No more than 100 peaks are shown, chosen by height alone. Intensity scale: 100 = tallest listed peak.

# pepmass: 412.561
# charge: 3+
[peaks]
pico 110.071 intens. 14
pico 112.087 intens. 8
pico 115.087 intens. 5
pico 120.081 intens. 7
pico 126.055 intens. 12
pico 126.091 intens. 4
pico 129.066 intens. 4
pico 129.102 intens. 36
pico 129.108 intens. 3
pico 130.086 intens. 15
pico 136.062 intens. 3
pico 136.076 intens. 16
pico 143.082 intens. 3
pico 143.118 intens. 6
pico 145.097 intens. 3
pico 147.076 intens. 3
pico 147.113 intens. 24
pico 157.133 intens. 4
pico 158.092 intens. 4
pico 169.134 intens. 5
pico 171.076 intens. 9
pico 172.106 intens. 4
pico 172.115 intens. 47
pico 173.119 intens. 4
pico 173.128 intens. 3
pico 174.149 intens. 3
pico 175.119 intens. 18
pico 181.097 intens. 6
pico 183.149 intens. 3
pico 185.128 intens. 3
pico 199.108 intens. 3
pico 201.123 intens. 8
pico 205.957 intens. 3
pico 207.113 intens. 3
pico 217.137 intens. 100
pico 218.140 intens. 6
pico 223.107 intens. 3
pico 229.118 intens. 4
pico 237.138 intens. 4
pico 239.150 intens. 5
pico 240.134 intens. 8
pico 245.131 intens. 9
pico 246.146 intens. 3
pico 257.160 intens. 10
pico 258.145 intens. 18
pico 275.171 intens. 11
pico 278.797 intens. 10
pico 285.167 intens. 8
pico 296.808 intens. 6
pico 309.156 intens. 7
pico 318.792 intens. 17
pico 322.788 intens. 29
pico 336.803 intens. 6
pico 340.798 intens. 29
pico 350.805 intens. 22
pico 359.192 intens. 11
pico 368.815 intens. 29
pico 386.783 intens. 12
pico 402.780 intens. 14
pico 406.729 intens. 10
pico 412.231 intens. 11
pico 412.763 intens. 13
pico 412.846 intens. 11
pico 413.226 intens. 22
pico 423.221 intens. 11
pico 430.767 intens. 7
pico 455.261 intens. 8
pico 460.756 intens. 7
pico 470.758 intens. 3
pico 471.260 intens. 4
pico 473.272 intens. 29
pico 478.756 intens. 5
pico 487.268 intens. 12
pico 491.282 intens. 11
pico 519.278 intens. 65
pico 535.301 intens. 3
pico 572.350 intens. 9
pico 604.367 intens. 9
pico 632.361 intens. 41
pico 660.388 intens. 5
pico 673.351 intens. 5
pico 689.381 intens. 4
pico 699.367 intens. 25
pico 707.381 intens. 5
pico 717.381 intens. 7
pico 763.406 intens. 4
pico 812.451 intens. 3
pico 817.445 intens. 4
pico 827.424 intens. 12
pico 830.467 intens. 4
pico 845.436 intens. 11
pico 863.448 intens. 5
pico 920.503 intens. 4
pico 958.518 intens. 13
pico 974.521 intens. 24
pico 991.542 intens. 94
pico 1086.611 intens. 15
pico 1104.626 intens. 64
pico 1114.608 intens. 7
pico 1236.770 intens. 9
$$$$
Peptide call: MLAGRPHPTQK (almost certain, 99%)
Mods: none
Elemental formula: C53H90N18O14S
Monoisotopic mass: 1234.6605 Da
Backbone bonds with an ion: 7 of 10
Protein: Acetyl-CoA carboxylase 1 (ACACA, Q13085)
Taxon: Homo sapiens
Order not shown by the fragments: G4-R5, P6-H7, P8-T9
Fragment annotation:
| m/z | ion |
|---|---|
| 110.07 | imm(H) |
| 112.09 | imm(R-NH3) |
| 129.10 | y1-H2O |
| 130.09 | y1-NH3 |
| 147.11 | y1 |
| 217.14 | a2 |
| 218.14 | a2 13C |
| 237.14 | y4²⁺ |
| 245.13 | b2 |
| 257.16 | y2-H2O |
| 258.15 | y2-NH3 |
| 275.17 | y2 |
| 285.17 | int(AGR) |
| 359.19 | y3-NH3 |
| 455.26 | y4-H2O |
| 460.76 | y8²⁺ |
| 473.27 | y4 |
| 487.27 | y9-H2O²⁺ |
| 707.38 | y6 |
| 763.41 | b7 |
| 920.50 | y8 |
| 974.52 | y9-NH3 |
| 991.54 | y9 |
| 1086.61 | y10-H2O |
| 1104.63 | y10 |

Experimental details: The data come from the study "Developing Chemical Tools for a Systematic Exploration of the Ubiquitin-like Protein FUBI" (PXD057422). Sample from Homo sapiens. Sample conditions: strain: HEK293T; material: cell lysate pulldown; extract: neutravidin affinity pulldown. The digesting enzyme was trypsin. Instrument used: Orbitrap Exploris 480. The peak lists were processed by MaxQuant, which moves fragments of known charge to their 1+ m/z.